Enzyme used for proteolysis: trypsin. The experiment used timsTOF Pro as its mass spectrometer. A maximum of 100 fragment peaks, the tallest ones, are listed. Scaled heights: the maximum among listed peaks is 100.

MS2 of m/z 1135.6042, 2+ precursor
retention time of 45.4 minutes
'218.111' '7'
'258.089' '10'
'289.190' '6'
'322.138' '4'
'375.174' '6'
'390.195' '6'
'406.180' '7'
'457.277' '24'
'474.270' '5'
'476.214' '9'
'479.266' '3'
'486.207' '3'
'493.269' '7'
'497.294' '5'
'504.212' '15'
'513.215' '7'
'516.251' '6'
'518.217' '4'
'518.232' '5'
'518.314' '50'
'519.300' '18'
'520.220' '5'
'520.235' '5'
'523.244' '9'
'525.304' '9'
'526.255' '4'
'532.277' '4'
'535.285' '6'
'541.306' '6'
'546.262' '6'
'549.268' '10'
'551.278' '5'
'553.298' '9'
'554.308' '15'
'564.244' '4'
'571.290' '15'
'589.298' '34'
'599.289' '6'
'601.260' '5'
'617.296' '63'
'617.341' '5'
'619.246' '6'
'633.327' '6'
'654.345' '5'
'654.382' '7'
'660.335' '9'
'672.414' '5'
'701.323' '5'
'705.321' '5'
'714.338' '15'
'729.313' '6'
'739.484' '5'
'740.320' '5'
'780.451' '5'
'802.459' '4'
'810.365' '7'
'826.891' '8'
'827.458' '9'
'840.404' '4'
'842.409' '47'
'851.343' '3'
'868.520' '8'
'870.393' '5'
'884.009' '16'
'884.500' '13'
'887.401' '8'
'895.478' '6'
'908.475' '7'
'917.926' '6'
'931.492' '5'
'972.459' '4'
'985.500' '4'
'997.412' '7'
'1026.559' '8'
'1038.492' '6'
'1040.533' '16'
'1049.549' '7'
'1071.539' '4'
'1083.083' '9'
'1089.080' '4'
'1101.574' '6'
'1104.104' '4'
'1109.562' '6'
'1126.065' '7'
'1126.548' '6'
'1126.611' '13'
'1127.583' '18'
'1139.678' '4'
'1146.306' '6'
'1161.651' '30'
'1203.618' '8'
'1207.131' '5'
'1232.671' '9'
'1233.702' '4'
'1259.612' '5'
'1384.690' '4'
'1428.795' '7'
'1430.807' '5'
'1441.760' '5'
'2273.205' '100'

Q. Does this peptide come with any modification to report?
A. Yes, list oxidation on M2.

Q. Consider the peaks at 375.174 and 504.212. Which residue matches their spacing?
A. Taking the difference yields 129.038, in agreement with glutamate (E), residue mass 129.043.

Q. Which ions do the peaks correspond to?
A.
y(4)+ 518.314
y(6)+ 780.451
y(10)+ 1161.651
y(11)+ 1232.671
y(13)+ 1428.795
y(15)++ 827.458
y(16)++ 884.009
y(19)++ 1026.559
b(4)+ 375.174
b(5)+ 504.212
b(6)+ 617.296
b(7)+ 714.338
b(8)+ 842.409
b(11)+ 1109.562
b(3)-H2O+ 258.089
b(5)-H2O+ 486.207
b(6)-CH4SO+ 553.298
b(6)-H2O+ 599.289
a(5)+ 476.214
a(6)+ 589.298
precursor-H2O++ 1126.611

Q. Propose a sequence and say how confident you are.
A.
1) AM(+15.99)GVELPQPVAPVANYVPFVR: 99%

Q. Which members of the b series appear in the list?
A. b4, b5, b6, b7, b8 and b11.

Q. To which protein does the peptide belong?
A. Endoribonuclease L-PSP (CCNA_02241, A0A0H3CA66), residues 12 to 32.

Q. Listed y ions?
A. y4, y6, y10, y11, y13, y15, y16 and y19.

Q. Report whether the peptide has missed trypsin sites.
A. None.